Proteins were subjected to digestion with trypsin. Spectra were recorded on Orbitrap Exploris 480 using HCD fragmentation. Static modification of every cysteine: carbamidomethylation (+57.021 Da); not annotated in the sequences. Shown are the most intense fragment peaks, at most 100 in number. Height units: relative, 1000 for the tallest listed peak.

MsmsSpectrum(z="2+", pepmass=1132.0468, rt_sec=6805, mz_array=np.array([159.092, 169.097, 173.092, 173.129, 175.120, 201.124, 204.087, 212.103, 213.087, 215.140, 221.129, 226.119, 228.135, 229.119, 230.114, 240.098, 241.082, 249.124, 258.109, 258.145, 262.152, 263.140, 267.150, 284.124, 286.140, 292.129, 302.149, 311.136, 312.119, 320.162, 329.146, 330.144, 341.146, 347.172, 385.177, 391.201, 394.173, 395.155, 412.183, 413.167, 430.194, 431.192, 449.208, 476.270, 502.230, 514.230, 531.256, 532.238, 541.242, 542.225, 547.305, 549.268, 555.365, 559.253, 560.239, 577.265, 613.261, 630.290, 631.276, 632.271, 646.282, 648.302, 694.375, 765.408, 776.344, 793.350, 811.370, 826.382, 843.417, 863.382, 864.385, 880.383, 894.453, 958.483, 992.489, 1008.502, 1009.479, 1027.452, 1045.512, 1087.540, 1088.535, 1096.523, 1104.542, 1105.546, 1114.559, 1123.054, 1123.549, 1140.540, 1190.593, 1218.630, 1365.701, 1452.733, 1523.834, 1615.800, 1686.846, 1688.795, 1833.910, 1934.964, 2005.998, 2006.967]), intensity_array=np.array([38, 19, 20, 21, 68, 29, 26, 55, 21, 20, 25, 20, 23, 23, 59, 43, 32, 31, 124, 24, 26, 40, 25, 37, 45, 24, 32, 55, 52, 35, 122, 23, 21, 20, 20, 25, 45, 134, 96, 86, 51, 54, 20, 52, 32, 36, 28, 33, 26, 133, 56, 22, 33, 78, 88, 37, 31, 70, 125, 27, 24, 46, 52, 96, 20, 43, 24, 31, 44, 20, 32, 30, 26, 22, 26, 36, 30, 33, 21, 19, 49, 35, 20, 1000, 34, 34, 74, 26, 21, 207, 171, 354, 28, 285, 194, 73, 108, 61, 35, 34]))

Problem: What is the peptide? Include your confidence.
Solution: QEATFAYSFIPNEAFAGRPF
Match confidence: secure, 99%

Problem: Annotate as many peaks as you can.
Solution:
y2: 263.140
y4: 476.270
y5: 547.305
y6: 694.375
y7: 765.408
y8: 894.453
y9: 1008.502
y10: 1105.546
y11: 1218.630
y12: 1365.701
y13: 1452.733
y14: 1615.800
y15: 1686.846
y16: 1833.910
y17: 1934.964
y18: 2005.998
b2: 258.109
b3: 329.146
b4: 430.194
b5: 577.265
b6: 648.302
b7: 811.370
y10-H2O: 1087.540
y10-NH3: 1088.535
b2-H2O: 240.098
b2-NH3: 241.082
b3-H2O: 311.136
b3-NH3: 312.119
b4-H2O: 412.183
b4-NH3: 413.167
b5-H2O: 559.253
b5-NH3: 560.239
b6-H2O: 630.290
b6-NH3: 631.276
b7-H2O: 793.350
b8-H2O: 880.383
b9-H2O: 1027.452
b10-H2O: 1140.540
b18-NH3 2+: 992.489
a2: 230.114
a5: 549.268
precursor-H2O 2+: 1123.054
precursor-NH3 2+: 1123.549
internal-AT: 173.092
internal-PN: 212.103
internal-TF-CO: 221.129
internal-TF: 249.124
internal-ATF-H2O: 302.149
internal-ATF: 320.162
internal-PNE: 341.146
internal-AFAG: 347.172
internal-ATFA: 391.201
internal-EATF: 449.208

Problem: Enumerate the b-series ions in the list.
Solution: b2, b3, b4, b5, b6 and b7.

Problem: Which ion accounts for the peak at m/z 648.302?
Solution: Ion: b6. m/z: 648.302. Corresponds to the first 6 residues (QEATFA), charge 1+.

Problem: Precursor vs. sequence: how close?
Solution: theoretical_mz=1132.0446; error=+2.0 ppm.